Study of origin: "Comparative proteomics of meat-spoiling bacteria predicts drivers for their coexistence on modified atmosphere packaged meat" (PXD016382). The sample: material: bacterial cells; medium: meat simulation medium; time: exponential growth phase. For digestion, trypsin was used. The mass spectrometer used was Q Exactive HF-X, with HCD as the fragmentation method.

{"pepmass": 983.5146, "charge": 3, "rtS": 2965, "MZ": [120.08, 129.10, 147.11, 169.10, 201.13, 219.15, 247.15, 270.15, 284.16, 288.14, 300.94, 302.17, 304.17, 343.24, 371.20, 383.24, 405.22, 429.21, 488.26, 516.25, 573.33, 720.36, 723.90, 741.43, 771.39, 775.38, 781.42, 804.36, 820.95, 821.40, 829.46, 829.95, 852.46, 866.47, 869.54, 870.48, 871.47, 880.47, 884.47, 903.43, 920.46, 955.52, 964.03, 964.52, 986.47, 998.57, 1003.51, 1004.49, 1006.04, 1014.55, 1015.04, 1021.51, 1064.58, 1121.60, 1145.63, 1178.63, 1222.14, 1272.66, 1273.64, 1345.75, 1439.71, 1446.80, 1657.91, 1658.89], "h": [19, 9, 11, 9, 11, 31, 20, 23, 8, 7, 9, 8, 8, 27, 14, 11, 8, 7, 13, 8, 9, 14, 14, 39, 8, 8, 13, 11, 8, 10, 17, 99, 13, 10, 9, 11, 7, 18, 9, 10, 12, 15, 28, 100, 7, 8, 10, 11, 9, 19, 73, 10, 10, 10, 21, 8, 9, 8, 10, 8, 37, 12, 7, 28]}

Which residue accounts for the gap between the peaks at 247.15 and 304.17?
Taking the difference yields 57.02, in agreement with glycine (G), residue mass 57.02.

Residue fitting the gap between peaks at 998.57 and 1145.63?
Peak-to-peak difference 147.06; matches phenylalanine (F), residue mass 147.07.

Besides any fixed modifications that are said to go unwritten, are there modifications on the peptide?
Yes - deamidation on N15.

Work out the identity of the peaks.
imm(F) 120.08; y1-H2O 129.10; y1 147.11; int(PA) 169.10; int(VT) 201.13; a2 219.15; b2 247.15; int(TPA) 270.15; int(TSI-H2O) 284.16; int(TSI) 302.17; b3 304.17; y3 343.24; int(TPAT) 371.20; b4 405.22; b5-H2O 488.26; y5 573.33; y13++ 723.90; y7 741.43; y14++ 781.42; b8-NH3 804.36; y15-H2O++ 820.95; y15++ 829.95; y16-H2O++ 871.47; y16++ 880.47; b9-NH3 903.43; b9 920.46; y18-H2O++ 955.52; y18++ 964.52; y9 998.57; b10-H2O 1003.51; b10-NH3 1004.49; y19-H2O++ 1006.04; y19++ 1015.04; b10 1021.51; y20++ 1064.58; y21++ 1121.60; y10 1145.63; y22++ 1178.63; y23++ 1222.14; y24++ 1272.66; y12 1345.75; y13 1446.80; y15 1658.89

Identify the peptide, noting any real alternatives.
1. VFGTTSNNVTPATPN(deam)TSIFEKPATEPVK (98%)